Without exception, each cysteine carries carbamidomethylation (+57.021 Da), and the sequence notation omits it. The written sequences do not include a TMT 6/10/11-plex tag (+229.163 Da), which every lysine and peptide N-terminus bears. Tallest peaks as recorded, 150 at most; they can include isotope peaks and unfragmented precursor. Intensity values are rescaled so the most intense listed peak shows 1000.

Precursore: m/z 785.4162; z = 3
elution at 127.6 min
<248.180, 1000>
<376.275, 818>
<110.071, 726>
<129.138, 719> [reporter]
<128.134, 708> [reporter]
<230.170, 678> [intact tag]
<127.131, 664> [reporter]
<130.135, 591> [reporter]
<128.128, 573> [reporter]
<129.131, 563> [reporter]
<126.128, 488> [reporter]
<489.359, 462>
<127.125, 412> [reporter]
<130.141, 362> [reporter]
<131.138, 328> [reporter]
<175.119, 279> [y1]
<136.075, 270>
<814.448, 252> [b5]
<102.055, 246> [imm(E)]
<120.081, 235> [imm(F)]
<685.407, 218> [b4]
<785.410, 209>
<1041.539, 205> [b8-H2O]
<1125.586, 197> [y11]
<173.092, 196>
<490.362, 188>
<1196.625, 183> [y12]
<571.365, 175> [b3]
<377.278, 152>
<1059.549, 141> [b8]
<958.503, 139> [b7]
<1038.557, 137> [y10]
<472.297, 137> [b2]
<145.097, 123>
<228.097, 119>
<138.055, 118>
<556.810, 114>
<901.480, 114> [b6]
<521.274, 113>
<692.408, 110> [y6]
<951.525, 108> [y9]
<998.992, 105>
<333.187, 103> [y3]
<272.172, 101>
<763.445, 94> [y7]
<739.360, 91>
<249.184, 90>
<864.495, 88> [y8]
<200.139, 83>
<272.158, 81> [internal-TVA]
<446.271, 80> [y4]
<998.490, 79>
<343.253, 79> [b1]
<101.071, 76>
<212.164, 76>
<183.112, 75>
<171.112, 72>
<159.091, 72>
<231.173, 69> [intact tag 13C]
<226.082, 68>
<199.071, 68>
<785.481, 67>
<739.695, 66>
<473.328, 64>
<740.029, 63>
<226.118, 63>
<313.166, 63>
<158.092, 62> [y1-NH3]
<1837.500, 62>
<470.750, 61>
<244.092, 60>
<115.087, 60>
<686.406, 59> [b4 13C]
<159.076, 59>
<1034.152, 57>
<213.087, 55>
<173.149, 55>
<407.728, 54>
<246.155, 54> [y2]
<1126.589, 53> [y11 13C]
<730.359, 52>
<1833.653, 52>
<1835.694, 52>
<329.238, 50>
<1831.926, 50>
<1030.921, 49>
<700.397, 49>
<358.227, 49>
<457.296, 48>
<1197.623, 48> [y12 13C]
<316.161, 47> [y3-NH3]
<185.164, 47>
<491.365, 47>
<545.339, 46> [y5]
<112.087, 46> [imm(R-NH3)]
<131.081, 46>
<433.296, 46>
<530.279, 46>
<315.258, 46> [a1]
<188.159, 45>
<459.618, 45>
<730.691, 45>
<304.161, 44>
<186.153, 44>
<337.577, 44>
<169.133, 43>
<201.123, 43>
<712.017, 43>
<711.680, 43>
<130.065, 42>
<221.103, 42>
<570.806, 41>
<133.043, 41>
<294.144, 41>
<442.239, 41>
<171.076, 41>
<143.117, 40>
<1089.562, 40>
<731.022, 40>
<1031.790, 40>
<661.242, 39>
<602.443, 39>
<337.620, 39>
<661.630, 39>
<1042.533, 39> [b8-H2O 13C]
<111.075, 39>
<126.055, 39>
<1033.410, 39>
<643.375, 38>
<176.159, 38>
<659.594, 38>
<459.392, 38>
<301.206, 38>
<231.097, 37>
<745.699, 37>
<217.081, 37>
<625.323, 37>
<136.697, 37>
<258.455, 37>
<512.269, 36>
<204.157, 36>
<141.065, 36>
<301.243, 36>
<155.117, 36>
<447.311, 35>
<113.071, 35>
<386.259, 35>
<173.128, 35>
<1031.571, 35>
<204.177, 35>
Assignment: IEVNESGTVASSSTAFVISAR
Conf.: 99%
Modifications: only the fixed ones; Elemental formula: C98[13C]4H169N26[15N]O36; Cleavages seen: 20 of 20; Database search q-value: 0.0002; Source protein: Plasminogen activator inhibitor 1 (Serpine1, P22777); Residues: 349-369; Species: Mus musculus; Neutral mass: 2353.227 Da; Stretches of unproven order: none

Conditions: The sample originates from Mus musculus. Recorded for this sample: material: primary lung fibroblasts; tmt channels: control, hypoosmotic, hyperosmotic, low temperature, high temperature (duplicates) mixed in one run. Cleavage enzyme: trypsin. Recorded with HCD fragmentation (instrument: Q Exactive).